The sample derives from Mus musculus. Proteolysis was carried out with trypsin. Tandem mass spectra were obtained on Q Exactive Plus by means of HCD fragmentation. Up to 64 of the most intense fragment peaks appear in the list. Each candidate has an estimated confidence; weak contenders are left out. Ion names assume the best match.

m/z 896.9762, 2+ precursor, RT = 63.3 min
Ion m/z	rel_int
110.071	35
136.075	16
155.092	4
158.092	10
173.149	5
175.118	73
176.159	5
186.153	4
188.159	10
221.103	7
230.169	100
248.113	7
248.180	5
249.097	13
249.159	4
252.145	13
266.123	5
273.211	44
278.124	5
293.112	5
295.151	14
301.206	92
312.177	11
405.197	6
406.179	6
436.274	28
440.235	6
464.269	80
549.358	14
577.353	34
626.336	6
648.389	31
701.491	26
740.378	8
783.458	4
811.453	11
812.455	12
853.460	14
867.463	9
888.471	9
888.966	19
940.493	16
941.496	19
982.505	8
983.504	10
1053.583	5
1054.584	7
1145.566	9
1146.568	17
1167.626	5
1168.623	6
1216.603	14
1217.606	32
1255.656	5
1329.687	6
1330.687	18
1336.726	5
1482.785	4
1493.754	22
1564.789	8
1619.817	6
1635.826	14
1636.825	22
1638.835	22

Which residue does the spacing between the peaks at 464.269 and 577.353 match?
Gap 113.084: leucine or isoleucine (L/I), residue mass 113.084.

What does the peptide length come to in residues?
Residues: 13.

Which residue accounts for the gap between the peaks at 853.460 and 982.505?
The observed gap, 129.045, agrees with the residue mass of glutamate (E), 129.043.

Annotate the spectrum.
175.118 is y1, 312.177 is y2, 440.235 is y3, 626.336 is y5, 740.378 is y6, 853.460 is y7, 982.505 is y8, 1145.566 is y9, 1216.603 is y10, 1329.687 is y11, 301.206 is b1, 464.269 is b2, 577.353 is b3, 648.389 is b4, 811.453 is b5, 940.493 is b6, 1053.583 is b7, 1167.626 is b8, 158.092 is y1-NH3, 295.151 is y2-NH3, 273.211 is a1, 436.274 is a2, 549.358 is a3, 783.458 is a5, 888.471 is prec-NH3^2, 266.123 is internal-QH, 293.112 is internal-YE, 110.071 is immonium H, 136.075 is immonium Y, 230.169 is whole tag, 812.455 is b5+i, 941.496 is b6+i, 1054.584 is b7+i, 1168.623 is b8+i

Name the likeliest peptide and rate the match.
{"(+229.16)-AYIAYELNSVQHR": "99%"}